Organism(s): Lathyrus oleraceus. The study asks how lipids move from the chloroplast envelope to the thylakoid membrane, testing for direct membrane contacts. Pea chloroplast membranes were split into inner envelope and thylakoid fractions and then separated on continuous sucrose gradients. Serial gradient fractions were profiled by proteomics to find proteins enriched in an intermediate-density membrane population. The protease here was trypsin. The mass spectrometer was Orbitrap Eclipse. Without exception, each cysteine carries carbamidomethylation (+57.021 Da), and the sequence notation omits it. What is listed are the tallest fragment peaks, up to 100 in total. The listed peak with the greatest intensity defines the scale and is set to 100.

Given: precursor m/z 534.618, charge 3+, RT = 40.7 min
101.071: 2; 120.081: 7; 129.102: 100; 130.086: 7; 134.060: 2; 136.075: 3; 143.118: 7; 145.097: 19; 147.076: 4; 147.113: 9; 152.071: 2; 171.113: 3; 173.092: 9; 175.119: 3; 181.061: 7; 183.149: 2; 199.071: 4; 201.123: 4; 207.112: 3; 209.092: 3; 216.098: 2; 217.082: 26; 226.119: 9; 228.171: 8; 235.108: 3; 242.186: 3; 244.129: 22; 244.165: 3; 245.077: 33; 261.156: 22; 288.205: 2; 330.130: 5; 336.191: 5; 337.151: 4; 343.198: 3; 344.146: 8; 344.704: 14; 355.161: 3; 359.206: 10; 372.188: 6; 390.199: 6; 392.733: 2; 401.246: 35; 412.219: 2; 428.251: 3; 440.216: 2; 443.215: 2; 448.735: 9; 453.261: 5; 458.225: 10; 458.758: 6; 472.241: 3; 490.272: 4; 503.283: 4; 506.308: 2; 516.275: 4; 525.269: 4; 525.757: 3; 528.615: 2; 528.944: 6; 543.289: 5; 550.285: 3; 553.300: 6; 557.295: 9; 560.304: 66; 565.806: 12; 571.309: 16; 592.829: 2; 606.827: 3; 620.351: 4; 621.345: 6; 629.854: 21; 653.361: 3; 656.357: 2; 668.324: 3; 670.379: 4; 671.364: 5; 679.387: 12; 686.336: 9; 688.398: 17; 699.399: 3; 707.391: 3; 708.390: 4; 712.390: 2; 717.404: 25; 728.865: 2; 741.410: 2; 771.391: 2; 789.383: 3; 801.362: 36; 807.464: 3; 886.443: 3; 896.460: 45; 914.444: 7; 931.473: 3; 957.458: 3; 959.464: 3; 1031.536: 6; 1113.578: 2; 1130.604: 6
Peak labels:
147.113: y1 +K
261.156: y2 +N
390.199: y3 +E
503.283: y4 +I
560.304: y5 +G
688.398: y6 +K
344.704: y6(2+)
401.246: y7(2+) +L
458.758: y8(2+) +D
1031.536: y9 +D
516.275: y9(2+)
1130.604: y10 +V
565.806: y10(2+)
629.854: y11(2+) +K
679.387: y12(2+) +V
453.261: y12(3+)
245.077: b2 +DE
344.146: b3 +V
472.241: b4 +K
571.309: b5 +V
686.336: b6 +D
801.362: b7 +D
914.444: b8 +L
550.285: b10(2+) +KG
606.827: b11(2+) +I
129.102: y1-H2O
130.086: y1-NH3
244.129: y2-NH3
372.188: y3-H2O
336.191: y6-NH3(2+)
392.733: y7-NH3(2+)
1113.578: y10-NH3
557.295: y10-NH3(2+)
621.345: y11-NH3(2+)
553.300: b5-H2O
668.324: b6-H2O
217.082: a2
528.615: p-H2O(3+)
528.944: p-NH3(3+)
143.118: int. GI-CO
171.113: int. GI
228.171: int. VK
242.186: int. LK
330.130: int. VDD
343.198: int. KVD
428.251: int. KGIE
443.215: int. VDDL
458.225: int. KVDD
Putative IDs:
1. DEVKVDDLKGIENK, almost certain
Modified residues: none
Formula: C68H116N18O26
Intensity explained: 69%
Backbone bonds with an ion: 12 of 13
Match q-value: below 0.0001
Residues the ladder does not order: D1-E2